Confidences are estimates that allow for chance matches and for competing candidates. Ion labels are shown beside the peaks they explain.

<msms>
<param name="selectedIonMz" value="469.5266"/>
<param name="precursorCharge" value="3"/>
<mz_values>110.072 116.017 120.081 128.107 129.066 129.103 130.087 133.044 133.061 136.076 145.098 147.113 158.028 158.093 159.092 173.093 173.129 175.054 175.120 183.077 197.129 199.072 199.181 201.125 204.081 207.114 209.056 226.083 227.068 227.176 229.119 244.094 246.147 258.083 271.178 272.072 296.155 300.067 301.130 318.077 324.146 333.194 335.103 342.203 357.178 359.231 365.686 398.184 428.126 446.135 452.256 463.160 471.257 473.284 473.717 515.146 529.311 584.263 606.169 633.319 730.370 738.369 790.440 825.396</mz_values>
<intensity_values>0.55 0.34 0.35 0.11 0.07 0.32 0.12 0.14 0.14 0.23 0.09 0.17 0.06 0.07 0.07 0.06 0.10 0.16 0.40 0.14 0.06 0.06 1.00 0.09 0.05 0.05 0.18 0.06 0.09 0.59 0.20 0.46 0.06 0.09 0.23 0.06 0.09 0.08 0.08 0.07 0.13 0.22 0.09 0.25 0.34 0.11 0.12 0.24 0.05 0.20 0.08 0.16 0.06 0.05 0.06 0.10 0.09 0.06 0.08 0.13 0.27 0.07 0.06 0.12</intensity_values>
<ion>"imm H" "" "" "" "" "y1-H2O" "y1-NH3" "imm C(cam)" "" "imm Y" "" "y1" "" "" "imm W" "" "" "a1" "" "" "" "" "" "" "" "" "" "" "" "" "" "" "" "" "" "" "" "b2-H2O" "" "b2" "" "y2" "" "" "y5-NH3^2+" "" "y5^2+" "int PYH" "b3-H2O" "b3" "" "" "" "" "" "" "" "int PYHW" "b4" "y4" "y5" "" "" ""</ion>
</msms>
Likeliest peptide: (ac)-C(cam)DQC(cam)APYHWK, moderate

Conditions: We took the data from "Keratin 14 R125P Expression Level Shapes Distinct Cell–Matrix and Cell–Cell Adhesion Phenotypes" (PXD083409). The biological source of the sample is Homo sapiens. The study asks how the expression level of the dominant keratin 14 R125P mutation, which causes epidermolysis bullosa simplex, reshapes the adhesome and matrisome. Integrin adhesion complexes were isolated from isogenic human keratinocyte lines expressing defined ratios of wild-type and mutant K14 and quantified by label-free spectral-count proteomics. Digested with trypsin. The instrument was Q Exactive HF.